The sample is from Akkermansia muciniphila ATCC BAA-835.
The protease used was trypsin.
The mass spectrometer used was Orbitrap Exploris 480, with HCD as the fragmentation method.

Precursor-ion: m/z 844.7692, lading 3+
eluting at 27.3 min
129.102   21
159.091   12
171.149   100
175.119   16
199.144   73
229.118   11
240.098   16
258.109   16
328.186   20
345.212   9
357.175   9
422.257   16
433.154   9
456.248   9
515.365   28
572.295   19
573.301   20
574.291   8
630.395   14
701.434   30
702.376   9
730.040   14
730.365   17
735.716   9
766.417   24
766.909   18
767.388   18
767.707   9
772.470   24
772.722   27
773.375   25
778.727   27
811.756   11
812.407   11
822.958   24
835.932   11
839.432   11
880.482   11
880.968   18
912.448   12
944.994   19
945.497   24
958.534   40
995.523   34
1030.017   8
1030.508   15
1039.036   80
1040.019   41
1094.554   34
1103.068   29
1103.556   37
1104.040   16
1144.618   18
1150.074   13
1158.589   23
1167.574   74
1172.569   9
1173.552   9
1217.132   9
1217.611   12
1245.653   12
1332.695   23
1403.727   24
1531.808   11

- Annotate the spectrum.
  175.119 y1, 515.365 y4, 630.395 y5, 701.434 y6, 772.470 y7, 422.257 y8^2, 958.534 y9, 1144.618 y10, 1245.653 y11, 1332.695 y12, 1403.727 y13, 702.376 y13^2, 1531.808 y14, 766.417 y14^2, 822.958 y15^2, 880.482 y16^2, 944.994 y17^2, 995.523 y18^2, 1039.036 y19^2, 1103.068 y20^2, 735.716 y20^3, 1167.574 y21^2, 778.727 y21^3, 1217.132 y22^2, 199.144 b2, 328.186 b3, 456.248 b4, 773.375 b7, 1030.017 y19-H2O^2, 1030.508 y19-NH3^2, 1094.554 y20-NH3^2, 1158.589 y21-H2O^2, 171.149 a2, 229.118 int(VE), 240.098 int(EQ-H2O), 258.109 int(EQ), 357.175 int(VEQ), 433.154 int(STED), 159.091 immonium W, 945.497 y17^2 M+1

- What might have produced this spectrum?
  VVEQSTEDIKASTWDAAADKVIR (99%)